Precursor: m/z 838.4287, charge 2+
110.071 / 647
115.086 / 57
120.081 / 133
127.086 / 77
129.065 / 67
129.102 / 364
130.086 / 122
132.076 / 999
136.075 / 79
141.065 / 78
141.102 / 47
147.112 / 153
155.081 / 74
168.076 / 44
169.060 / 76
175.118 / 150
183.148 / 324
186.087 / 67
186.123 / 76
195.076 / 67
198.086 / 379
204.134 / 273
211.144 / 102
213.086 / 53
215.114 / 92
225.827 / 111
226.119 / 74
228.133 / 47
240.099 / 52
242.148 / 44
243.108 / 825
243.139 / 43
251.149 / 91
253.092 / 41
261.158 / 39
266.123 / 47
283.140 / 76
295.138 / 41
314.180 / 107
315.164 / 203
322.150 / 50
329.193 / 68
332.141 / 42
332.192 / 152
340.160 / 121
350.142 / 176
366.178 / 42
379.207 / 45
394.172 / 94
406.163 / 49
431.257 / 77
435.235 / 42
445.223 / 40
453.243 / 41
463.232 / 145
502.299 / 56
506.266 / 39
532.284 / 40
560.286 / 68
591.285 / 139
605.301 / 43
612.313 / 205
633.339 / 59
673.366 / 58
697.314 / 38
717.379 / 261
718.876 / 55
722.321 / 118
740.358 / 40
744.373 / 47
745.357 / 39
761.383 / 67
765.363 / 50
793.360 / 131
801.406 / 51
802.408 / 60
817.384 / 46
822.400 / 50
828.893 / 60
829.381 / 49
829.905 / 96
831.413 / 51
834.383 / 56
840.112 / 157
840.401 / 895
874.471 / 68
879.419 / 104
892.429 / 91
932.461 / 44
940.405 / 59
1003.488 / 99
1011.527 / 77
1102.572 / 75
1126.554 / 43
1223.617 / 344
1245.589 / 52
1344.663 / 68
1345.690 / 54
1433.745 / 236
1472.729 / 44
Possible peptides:
* [Carbamidomethyl]-GQPLPDHLQMAVQGK (likely)
Measured neutral mass: 1674.843 Da
Identified fragments:
| m/z | ion |
|---|---|
| 110.07 | imm(H) |
| 129.10 | y1-H2O |
| 130.09 | y1-NH3 |
| 147.11 | y1 |
| 186.12 | y2-H2O |
| 204.13 | y2 |
| 215.11 | a2 |
| 243.11 | b2 |
| 314.18 | y3-H2O |
| 315.16 | y3-NH3 |
| 322.15 | b3-H2O |
| 332.19 | y3 |
| 340.16 | b3 |
| 350.14 | internal-PDH |
| 366.18 | internal-DHL |
| 379.21 | internal-HLQ |
| 431.26 | y4 |
| 435.24 | b4-H2O |
| 453.24 | b4 |
| 463.23 | internal-LPDH |
| 502.30 | y5 |
| 506.27 | y9++ |
| 532.28 | b5-H2O |
| 591.29 | internal-PDHLQ |
| 612.31 | y11++ |
| 633.34 | y6 |
| 673.37 | internal-PLPDHL |
| 717.38 | y13++ |
| 722.32 | internal-PDHLQM |
| 744.37 | y7-NH3 |
| 761.38 | y7 |
| 829.91 | precursor-NH3++ |
| 874.47 | y8 |
| 1011.53 | y9 |
| 1126.55 | y10 |
| 1223.62 | y11 |
| 1245.59 | b11 |
| 1344.66 | b12 |
| 1433.75 | y13 |
| 1472.73 | b13 |

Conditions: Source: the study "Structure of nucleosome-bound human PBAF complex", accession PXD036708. Biological source: Homo sapiens. Experimental condition: strain: Expi293F; material: purified recombinant PBAF complex bound to acetylated nucleosome; treatment: DSS cross-linking with ADP-BeF3. The protease here was trypsin. Instrument: Q Exactive; fragmentation: HCD.